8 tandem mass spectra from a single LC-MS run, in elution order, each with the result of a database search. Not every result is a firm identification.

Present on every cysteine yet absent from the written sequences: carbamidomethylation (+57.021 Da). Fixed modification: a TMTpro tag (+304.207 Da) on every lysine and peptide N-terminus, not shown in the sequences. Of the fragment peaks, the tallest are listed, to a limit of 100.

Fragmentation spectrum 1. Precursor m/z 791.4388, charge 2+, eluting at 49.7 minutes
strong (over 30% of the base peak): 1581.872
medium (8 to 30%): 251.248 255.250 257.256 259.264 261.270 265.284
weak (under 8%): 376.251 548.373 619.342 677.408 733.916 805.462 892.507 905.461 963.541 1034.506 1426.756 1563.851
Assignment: AAGDASQEPK
Confidence in the match: fairly confident
Other candidates: nothing close
Mods: only the fixed ones
Annotation: 548.373 y2, 677.408 y3, 805.462 y4, 892.507 y5, 963.541 y6, 376.251 b1, 619.342 b4, 905.461 b7, 1034.506 b8, 1581.872 precursor

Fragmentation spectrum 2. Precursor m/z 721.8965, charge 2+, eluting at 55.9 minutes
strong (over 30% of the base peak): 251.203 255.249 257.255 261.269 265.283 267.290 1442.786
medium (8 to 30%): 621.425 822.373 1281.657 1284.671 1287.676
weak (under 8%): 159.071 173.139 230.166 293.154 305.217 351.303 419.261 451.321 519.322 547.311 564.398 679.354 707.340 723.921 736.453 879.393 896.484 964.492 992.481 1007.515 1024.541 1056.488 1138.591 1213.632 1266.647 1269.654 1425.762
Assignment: NQCDGIK
Confidence in the match: fairly confident
Other candidates: nothing close
Mods: only the fixed ones
Annotation: 451.321 y1, 564.398 y2, 621.425 y3, 736.453 y4, 896.484 y5, 1024.541 y6, 419.261 b1, 547.311 b2, 707.340 b3, 822.373 b4, 879.393 b5, 992.481 b6, 1007.515 y6-NH3, 519.322 a2, 679.354 a3, 1442.786 precursor, 305.217 cleaved tag

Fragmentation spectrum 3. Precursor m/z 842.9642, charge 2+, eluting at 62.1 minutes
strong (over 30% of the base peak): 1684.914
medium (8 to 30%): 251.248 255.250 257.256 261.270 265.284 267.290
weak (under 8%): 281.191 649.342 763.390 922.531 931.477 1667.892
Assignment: EQSNPAMATK
Confidence in the match: fairly confident
Other candidates: nothing close
Mods: only the fixed ones
Annotation: 922.531 y6, 649.342 b3, 763.390 b4, 931.477 b6, 1684.914 precursor

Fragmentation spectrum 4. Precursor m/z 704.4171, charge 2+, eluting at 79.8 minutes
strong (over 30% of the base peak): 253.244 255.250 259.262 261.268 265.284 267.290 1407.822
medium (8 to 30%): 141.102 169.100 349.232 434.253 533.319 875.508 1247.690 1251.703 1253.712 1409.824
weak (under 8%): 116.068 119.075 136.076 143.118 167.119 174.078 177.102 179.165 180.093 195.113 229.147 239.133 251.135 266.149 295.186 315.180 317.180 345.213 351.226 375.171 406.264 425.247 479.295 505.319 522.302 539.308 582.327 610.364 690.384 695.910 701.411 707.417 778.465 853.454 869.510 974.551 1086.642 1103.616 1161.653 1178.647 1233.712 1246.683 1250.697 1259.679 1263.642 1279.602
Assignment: EVPAPAPPAVR
Confidence in the match: fairly confident
Other candidates: nothing close
Mods: only the fixed ones
Annotation: 610.364 y6, 707.417 y7, 875.508 y9, 434.253 b1, 533.319 b2, 701.411 b4, 869.510 b6, 1233.712 b10, 425.247 y4-NH3, 522.302 y5-NH3, 690.384 y7-NH3, 406.264 a1, 695.910 precursor-NH3^2, 1407.822 precursor

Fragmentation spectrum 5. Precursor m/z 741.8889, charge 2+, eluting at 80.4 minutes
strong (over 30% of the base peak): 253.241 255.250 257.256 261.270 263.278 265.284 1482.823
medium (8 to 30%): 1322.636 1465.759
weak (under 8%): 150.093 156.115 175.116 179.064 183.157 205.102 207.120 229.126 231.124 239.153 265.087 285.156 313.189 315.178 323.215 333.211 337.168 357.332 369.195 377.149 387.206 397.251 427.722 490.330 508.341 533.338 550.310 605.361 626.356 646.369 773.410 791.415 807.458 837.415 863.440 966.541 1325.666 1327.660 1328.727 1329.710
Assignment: QTMGDCVVLR
Confidence in the match: tentative
Other candidates: nothing close
Annotation: 175.116 y1, 646.369 y5, 837.415 b5, 315.178 y5-NH3^2

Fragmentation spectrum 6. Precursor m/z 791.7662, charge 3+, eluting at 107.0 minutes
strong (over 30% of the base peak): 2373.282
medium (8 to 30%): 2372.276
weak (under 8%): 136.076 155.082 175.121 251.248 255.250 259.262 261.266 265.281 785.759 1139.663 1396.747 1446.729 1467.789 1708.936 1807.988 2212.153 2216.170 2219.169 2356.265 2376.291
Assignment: RPGQALPDQEALQVVYER
Confidence in the match: fairly confident
Other candidates: nothing close
Mods: only the fixed ones
Annotation: 175.121 y1, 1446.729 y12, 1139.663 b8, 1396.747 b10, 1467.789 b11, 1708.936 b13, 1807.988 b14, 785.759 precursor-H2O^3, 2373.282 precursor, 136.076 imm Y

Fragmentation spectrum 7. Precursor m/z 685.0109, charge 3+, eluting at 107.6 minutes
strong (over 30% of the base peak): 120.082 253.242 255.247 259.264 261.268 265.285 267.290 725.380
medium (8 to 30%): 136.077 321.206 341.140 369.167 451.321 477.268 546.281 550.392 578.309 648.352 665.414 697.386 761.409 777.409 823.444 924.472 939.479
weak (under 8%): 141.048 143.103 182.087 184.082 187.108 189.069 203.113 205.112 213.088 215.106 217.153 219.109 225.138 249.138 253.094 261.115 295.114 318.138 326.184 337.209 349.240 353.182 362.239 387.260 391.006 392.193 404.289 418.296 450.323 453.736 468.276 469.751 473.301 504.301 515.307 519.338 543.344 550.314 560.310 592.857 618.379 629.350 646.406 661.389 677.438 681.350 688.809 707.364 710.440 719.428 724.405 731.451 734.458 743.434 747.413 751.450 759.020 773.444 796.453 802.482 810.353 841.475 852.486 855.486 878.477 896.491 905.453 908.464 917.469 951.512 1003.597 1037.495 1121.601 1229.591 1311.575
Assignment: GDTFVDCTGMDVK
Confidence in the match: confident
Other candidates: nothing close
Mods: only the fixed ones
Annotation: 451.321 y1, 550.392 y2, 665.414 y3, 796.453 y4, 1229.591 y8, 362.239 b1, 477.268 b2, 578.309 b3, 725.380 b4, 939.479 b6, 560.310 b3-H2O, 707.364 b4-H2O, 550.314 a3, 697.386 a4, 120.082 imm F

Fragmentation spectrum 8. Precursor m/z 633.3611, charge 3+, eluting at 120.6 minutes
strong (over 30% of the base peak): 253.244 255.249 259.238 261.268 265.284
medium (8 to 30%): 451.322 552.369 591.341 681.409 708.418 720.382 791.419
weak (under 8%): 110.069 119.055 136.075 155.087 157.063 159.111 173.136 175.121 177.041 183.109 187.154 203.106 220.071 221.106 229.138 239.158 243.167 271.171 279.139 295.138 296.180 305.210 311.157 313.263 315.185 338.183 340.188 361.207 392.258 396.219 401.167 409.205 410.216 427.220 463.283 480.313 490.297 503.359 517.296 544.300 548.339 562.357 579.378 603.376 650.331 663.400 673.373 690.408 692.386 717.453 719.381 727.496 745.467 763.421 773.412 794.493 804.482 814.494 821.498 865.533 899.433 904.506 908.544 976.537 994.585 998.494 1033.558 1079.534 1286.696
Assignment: SAQEALEAIETK
Confidence in the match: confident
Other candidates: nothing close
Mods: only the fixed ones
Annotation: 451.322 y1, 552.369 y2, 681.409 y3, 794.493 y4, 865.533 y5, 994.585 y6, 463.283 b2, 591.341 b3, 720.382 b4, 791.419 b5, 904.506 b6, 1033.558 b7, 663.400 y3-H2O, 773.412 b5-H2O, 692.386 a4, 763.421 a5

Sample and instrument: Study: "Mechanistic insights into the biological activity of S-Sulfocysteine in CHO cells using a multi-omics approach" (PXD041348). The biological source of the sample is Cricetulus griseus. Recorded for this sample: run type: fraction series; strain: CHO-K1 GS; material: cells; extract: tryptic peptides, high pH reversed-phase fraction; fraction: fraction 2. Enzyme used for proteolysis: trypsin. Data were collected on timsTOF Pro.